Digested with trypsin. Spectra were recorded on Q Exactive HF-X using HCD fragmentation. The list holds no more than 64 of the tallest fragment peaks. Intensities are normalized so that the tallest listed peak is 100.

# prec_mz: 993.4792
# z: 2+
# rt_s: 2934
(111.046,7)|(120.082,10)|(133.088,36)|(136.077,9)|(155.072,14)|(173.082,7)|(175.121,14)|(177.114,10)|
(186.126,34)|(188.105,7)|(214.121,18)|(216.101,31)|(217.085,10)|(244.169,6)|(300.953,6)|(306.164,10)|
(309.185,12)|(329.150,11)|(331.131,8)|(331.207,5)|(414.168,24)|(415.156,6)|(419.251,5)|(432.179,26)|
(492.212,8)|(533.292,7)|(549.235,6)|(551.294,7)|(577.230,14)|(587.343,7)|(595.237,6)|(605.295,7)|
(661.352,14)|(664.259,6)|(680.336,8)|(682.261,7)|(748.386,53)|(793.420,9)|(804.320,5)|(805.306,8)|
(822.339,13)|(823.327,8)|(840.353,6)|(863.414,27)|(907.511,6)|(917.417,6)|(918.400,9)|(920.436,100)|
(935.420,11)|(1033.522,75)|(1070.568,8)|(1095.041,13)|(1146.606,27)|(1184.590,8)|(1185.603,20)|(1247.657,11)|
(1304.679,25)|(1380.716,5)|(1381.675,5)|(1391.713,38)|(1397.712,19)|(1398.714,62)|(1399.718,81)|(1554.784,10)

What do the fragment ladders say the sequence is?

The precursor ion (m/z 993.4792, charge 2+) has a neutral mass of 1984.944 Da.

Reading the y ions from the C-terminus, with water plus a proton (19.018) as the start:
y1 175.121: +156.103 = R
y2 306.164: +131.043 = M
y3 419.251: +113.087 = L/I
y4 533.292: +114.041 = N
y? 661.352: +128.060 = a gap, perhaps Q, or A + G
y? 748.386: +87.034 = S
y? 863.414: +115.028 = a gap consistent with D
y? 920.436: +57.022 = G
y? 1033.522: +113.086 = L/I
y? 1146.606: +113.084 = L/I
y? 1247.657: +101.051 = T
y? 1304.679: +57.022 = G
y? 1391.713: +87.034 = S
y? 1554.784: +163.071 = Y
Going from the last y ion to the whole peptide (MH+): 431.17 = unidentified residues

The b-ion series, read from the N-terminus, with a start of 1.007 (one proton):
b2 216.101: +215.094 = a gap, perhaps N + T, or Q + S
b3 331.131: +115.030 = D
b4 432.179: +101.048 = T
b5 595.237: +163.058 = Y
b? 840.353: +245.116 = unidentified residues

Reading, N- to C-terminus: <215.094>DTYSGTLLG<115.028>S<128.060>NLMR (unresolved stretches are given as masses). Mass does not tell L from I, so L stands for either.

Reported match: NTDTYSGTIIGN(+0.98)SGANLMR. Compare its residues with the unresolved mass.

- NT: calculated 215.091, observed 215.094
- N(+0.98): calculated 115.027, observed 115.028
- GA: calculated 128.059, observed 128.060
Total: 1984.916 Da calculated, 1984.944 Da from the precursor.

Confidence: confident
Ions assigned: {"175.121": "y1", "306.164": "y2", "419.251": "y3", "533.292": "y4", "661.352": "y6", "748.386": "y7", "863.414": "y8", "920.436": "y9", "1033.522": "y10", "1146.606": "y11", "1247.657": "y12", "1304.679": "y13", "1391.713": "y14", "1554.784": "y15", "216.101": "b2", "331.131": "b3", "432.179": "b4", "595.237": "b5", "840.353": "b8", "414.168": "b4-18", "415.156": "b4-17", "577.230": "b5-18", "664.259": "b6-18", "822.339": "b8-18", "823.327": "b8-17", "935.420": "b9-18", "188.105": "a2", "217.085": "int(TD)", "136.077": "Imm-Y"}